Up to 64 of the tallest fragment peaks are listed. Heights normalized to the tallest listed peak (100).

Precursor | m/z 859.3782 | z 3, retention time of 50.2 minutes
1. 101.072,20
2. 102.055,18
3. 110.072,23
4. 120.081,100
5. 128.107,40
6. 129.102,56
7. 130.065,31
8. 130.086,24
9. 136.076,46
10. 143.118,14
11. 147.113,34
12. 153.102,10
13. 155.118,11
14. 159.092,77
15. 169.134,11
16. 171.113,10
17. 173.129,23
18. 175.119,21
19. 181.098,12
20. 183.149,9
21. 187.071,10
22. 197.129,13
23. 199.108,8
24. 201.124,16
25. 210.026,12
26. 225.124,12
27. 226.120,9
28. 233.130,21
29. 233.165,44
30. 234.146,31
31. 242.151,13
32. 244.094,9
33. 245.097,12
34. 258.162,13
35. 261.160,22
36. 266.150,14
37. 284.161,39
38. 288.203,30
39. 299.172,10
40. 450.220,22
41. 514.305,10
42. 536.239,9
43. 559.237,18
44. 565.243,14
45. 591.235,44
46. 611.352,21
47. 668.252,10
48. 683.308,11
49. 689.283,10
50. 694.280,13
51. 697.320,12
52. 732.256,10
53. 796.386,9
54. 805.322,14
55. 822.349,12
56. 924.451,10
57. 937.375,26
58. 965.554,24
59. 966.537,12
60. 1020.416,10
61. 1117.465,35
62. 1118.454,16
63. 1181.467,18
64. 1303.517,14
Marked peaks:
147.113 y1
234.146 y2
450.220 y4
565.243 y5
694.280 y6
822.349 y7
937.375 y8
1181.467 y10
591.235 y10(2+)
261.160 b2
683.308 b6
796.386 b7
924.451 b8
129.102 y1-H2O
130.086 y1-NH3
805.322 y7-NH3
1020.416 y9-CH4SO
1117.465 y10-CH4SO
559.237 y10-CH4SO(2+)
233.165 a2
143.118 GL-CO internal
171.113 GL internal
173.129 LS-CO internal
187.071 GE internal
201.124 LS internal
242.151 LQ internal
244.094 DQ internal
245.097 PM(ox) internal
299.172 GLQ internal
732.256 PM(ox)DQED internal
101.072 imm. Q
102.055 imm. E
120.081 imm. F
136.076 imm. Y
159.092 imm. W
Best hit: FLSDYGLQWVGEPM(ox)DQEDSESK
Conf.: confident, 99%
Other contenders: -
Modifications: oxidation on M14 | Molecular formula: C112H162N26O42S | Matched intensity: 64% | Species: Homo sapiens | Order taken from the database: F1-L2, S3-G6, W9-E12, P13-M14, S19-E20

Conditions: The sample material stems from Homo sapiens. Conditions of this sample: material: ejaculated spermatozoa. Proteolytic enzyme: trypsin. Fragmentation was done with HCD.